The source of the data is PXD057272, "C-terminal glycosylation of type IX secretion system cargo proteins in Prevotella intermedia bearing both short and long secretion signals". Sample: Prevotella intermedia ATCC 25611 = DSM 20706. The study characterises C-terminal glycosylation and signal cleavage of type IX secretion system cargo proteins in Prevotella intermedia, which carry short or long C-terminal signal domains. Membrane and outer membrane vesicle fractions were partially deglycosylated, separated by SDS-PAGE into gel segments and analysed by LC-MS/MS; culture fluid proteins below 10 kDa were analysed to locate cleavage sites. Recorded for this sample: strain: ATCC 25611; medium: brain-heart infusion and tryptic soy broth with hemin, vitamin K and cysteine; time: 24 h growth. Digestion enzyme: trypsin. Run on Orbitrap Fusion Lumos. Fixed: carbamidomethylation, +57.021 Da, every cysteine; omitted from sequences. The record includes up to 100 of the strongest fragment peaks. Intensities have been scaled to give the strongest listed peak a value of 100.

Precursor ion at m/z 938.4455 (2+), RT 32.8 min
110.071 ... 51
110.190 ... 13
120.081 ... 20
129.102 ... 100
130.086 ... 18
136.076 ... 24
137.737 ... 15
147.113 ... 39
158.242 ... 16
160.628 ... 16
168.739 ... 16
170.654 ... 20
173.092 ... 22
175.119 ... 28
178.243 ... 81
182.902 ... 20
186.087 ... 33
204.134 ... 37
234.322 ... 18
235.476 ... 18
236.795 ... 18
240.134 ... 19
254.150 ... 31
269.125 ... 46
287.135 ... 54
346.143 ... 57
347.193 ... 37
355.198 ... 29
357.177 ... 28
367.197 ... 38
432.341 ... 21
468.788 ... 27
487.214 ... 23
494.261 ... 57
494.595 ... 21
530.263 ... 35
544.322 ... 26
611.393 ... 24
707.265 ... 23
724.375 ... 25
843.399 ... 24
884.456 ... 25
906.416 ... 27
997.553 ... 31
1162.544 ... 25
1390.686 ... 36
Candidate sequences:
* ANTAEVQEM[Oxidation]VEKYYGK [confident]
Modified residues: oxidation on M9 | Precursor error: +2.4 ppm | Matched intensity: 35%
Peaks accounted for: y1-18 at 129.102 | b3 at 287.135 | b3-18 at 269.125 | y1 at 147.113 | y3 at 367.197 | y2 at 204.134 | y4 at 530.263 | b2 at 186.087 | internal EVQ at 357.177 | y9 at 1162.544 | Imm-Y at 136.076 | b5 at 487.214 | y1-17 at 130.086